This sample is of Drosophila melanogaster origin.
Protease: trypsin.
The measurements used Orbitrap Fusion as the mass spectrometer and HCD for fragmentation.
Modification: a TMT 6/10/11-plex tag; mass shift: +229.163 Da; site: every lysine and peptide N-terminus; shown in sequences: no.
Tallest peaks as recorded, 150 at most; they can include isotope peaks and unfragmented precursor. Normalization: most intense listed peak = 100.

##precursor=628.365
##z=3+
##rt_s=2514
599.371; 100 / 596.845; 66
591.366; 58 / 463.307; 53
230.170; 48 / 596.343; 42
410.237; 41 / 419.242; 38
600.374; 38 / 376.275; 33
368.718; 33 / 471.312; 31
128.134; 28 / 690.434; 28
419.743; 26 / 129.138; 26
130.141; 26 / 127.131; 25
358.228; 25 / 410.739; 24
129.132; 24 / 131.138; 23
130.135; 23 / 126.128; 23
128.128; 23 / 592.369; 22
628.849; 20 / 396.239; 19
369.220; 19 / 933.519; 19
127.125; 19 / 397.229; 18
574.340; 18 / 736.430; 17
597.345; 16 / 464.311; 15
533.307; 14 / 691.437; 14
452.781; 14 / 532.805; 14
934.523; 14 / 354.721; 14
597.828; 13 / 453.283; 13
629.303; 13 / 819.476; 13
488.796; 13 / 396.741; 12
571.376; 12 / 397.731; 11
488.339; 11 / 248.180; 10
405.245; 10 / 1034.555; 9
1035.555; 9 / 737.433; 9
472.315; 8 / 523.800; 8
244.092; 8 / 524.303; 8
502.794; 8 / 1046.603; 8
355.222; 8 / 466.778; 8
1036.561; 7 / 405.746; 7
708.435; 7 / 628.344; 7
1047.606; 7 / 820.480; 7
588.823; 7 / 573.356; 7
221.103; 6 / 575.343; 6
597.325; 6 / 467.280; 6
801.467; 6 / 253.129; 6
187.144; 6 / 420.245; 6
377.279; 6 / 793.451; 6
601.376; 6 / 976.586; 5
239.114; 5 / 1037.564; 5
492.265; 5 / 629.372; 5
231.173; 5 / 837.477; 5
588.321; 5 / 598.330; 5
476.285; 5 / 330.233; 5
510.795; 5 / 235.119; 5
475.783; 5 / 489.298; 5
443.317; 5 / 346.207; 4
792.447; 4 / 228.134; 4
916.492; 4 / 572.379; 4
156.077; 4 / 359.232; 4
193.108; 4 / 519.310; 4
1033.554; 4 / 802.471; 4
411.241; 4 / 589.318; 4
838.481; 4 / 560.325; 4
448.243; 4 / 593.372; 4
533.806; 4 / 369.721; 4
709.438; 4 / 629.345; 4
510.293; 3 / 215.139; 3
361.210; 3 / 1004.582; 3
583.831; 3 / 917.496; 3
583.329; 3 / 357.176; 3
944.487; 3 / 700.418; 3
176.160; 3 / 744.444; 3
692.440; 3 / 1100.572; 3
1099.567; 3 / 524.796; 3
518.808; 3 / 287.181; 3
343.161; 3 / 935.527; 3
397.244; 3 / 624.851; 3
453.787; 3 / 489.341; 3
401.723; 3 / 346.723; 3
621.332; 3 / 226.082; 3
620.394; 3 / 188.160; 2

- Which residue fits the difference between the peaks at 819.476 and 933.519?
  The gap equals 114.043 and corresponds to asparagine (N), which has a residue mass of 114.043.

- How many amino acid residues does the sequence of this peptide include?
  The peptide has 12 residues.

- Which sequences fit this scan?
  QLQHTLNEVQSK (99%)

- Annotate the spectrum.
  599.371 -> b3+, 591.366 -> y3+, 463.307 -> y2+, 230.170 -> cleaved tag, 419.242 -> b5++, 600.374 -> b3+ 13C, 376.275 -> y1+, 368.718 -> b4++, 471.312 -> b2+, 128.134 -> tag reporter, 690.434 -> y4+, 419.743 -> b5++ 13C, 129.138 -> tag reporter, 130.141 -> tag reporter, 127.131 -> tag reporter, 358.228 -> b1+, 129.132 -> tag reporter, 131.138 -> tag reporter, 130.135 -> tag reporter, 126.128 -> tag reporter, 128.128 -> tag reporter, 592.369 -> y3+ 13C, 369.220 -> b4++ 13C, 933.519 -> y6+, 127.125 -> tag reporter, 736.430 -> b4+, 464.311 -> y2+ 13C, 533.307 -> b7++ 13C, 691.437 -> y4+ 13C, 532.805 -> b7++, 934.523 -> y6+ 13C, 819.476 -> y5+, 571.376 -> a3+, 737.433 -> b4+ 13C, 472.315 -> b2+ 13C, 523.800 -> y7++, 244.092 -> internal NE, 524.303 -> y7++ 13C, 1046.603 -> y7+, 466.778 -> b6-H2O++, 708.435 -> a4+, 1047.606 -> y7+ 13C, 820.480 -> y5+ 13C, 588.823 -> b8-H2O++ 13C, 573.356 -> y3-H2O+, 221.103 -> internal HT-H2O, 597.325 -> b8++, 467.280 -> b6-H2O++ 13C, 801.467 -> y5-H2O+, 187.144 -> internal TL-CO, 420.245 -> b5++ 13C2, 377.279 -> y1+ 13C, 601.376 -> b3+ 13C2, 239.114 -> internal HT, 231.173 -> cleaved tag 13C, 837.477 -> b5+, 588.321 -> b8-H2O++, 476.285 -> b6++ 13C, 330.233 -> a1+, 475.783 -> b6++, 443.317 -> a2+, 228.134 -> internal LN, 916.492 -> y6-NH3+, 572.379 -> a3+ 13C, 359.232 -> b1+ 13C, 802.471 -> y5-H2O+ 13C, 838.481 -> b5+ 13C, 593.372 -> y3+ 13C2, 533.806 -> b7++ 13C2, 369.721 -> b4++ 13C2, 709.438 -> a4+ 13C, 215.139 -> internal TL, 917.496 -> y6-NH3+ 13C, 357.176 -> internal LNE, 692.440 -> y4+ 13C2, 287.181 -> y3-H2O++, 343.161 -> internal NEV, 935.527 -> y6+ 13C2, 226.082 -> internal NE-H2O

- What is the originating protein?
  Myosin heavy chain, muscle (Mhc, P05661), residues 1250 to 1261 (shared; other genes: 1).

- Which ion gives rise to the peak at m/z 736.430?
  m/z 736.430 represents b4+, namely the first 4 residues (QLQH), charge 1+.

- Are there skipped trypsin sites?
  It has none.

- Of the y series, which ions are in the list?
  y1, y2, y3, y4, y5, y6 and y7.